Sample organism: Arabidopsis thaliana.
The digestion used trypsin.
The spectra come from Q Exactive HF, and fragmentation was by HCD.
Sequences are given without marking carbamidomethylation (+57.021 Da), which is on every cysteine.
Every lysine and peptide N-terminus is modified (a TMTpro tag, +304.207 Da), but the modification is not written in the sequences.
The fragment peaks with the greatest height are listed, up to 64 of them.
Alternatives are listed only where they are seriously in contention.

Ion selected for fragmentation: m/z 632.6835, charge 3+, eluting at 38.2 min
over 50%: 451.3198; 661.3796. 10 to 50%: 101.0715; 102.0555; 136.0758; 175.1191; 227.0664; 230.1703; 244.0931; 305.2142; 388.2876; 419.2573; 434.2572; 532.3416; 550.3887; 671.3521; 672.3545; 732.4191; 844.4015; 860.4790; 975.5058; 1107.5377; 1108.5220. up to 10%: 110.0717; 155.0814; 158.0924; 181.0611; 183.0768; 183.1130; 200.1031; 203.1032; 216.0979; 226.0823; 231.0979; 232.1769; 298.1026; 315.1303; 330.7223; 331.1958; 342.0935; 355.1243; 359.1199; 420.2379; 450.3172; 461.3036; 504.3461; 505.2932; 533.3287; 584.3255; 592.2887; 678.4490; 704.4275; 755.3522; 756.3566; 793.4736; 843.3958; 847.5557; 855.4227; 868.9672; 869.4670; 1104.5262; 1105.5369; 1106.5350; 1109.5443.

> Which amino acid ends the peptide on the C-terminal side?
K (lysine).

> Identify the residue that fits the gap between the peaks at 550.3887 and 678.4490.
The difference is 128.0603, which corresponds to glutamine (Q), residue mass 128.0586.

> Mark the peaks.
y1 (451.3198) | y2 (550.3887) | y3 (678.4490) | y4 (793.4736) | b1 (419.2573) | b2 (532.3416) | b3 (661.3796) | b4 (732.4191) | b5 (860.4790) | b6 (975.5058) | a2 (504.3461) | a4 (704.4275) | internal AQ (200.1031) | internal QD-CO (216.0979) | internal QD (244.0931) | internal AQD (315.1303) | internal DQD (359.1199) | immonium Q (101.0715) | immonium E (102.0555) | tag ion (305.2142)

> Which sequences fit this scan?
NIEAQDQDQVK
Confidence: 99%